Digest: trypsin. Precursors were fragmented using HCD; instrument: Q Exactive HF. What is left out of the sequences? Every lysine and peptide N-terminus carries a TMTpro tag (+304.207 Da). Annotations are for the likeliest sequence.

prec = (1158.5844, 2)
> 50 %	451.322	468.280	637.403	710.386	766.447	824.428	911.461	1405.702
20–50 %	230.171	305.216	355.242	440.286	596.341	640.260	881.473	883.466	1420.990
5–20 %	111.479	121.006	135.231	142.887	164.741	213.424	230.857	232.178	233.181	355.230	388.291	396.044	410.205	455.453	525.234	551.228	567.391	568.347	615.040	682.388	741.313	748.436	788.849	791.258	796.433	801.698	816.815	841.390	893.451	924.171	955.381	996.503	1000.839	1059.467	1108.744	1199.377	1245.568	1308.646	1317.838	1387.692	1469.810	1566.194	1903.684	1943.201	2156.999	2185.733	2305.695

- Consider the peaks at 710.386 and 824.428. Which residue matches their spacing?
  Peak-to-peak difference 114.042; matches asparagine (N), residue mass 114.043.

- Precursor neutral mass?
  Result 2315.154 Da; calc: (m/z − 1.00728) × 2.

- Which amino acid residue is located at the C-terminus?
  Lysine, K.

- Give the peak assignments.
  m/z 305.216: intact tag
m/z 410.205: int. PPTN
m/z 440.286: a1
m/z 451.322: y1
m/z 468.280: b1
m/z 525.234: int. PPTND
m/z 568.347: a2
m/z 596.341: b2
m/z 637.403: y2
m/z 640.260: int. PPTNDD
m/z 682.388: a3
m/z 710.386: b3
m/z 748.436: y3-18
m/z 766.447: y3
m/z 796.433: a4
m/z 824.428: b4
m/z 881.473: y4
m/z 883.466: a5
m/z 893.451: b5-18
m/z 911.461: b5
m/z 996.503: y5
m/z 1308.646: y8
m/z 1387.692: y9-18
m/z 1405.702: y9

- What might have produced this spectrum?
  1. YQNNSPPTNDDEWK (0.99)

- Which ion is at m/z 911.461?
  m/z 911.461 is identified as b5, representing the first 5 residues (YQNNS), charge 1+.

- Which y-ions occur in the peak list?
  y1, y2, y3, y4, y5, y8 and y9.